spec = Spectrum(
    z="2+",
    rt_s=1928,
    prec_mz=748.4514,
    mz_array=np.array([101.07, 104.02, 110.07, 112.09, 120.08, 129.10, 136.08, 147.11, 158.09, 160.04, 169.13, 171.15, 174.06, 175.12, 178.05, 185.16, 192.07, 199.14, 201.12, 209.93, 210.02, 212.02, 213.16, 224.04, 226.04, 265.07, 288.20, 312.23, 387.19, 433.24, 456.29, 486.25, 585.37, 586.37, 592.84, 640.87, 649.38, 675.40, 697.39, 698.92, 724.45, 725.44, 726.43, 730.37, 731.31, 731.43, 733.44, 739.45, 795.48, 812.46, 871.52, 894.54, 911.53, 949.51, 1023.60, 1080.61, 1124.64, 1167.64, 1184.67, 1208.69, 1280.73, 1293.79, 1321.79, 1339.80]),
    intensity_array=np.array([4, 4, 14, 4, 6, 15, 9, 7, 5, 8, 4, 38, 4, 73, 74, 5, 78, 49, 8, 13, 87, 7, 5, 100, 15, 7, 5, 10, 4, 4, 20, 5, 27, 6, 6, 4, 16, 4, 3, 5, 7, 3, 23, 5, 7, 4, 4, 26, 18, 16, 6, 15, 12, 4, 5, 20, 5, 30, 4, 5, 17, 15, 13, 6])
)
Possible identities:
- VVLSGEVARPVTLR	99%
Modified residues: none
Theoretical neutral mass: 1494.8882 Da
Precursor error: +0.0 ppm
Share of listed intensity explained: 43%
Bonds covered: 6 of 13
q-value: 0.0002
Precursor neutral mass: 1494.888 Da
Order not shown by the fragments: S4-R9, P10-T12
Matched peaks:
112.09	imm R-NH3
158.09	y1-NH3
171.15	a2
175.12	y1
185.16	internal VL-CO
199.14	b2
201.12	internal LS
213.16	internal VL
288.20	y2
312.23	b3
585.37	y5
592.84	y11^2+
640.87	y12-NH3^2+
649.38	y12^2+
698.92	y13^2+
724.45	y6-NH3
739.45	precursor-H2O^2+
795.48	y7-NH3
894.54	y8-NH3
911.53	b9
1023.60	y9-NH3
1080.61	y10-NH3
1167.64	y11-NH3
1184.67	y11
1208.69	b12
1280.73	y12-NH3
1293.79	a13
1321.79	b13

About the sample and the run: Proteins were proteolysed with trypsin. The mass spectrometer used for acquisition was Q Exactive HF.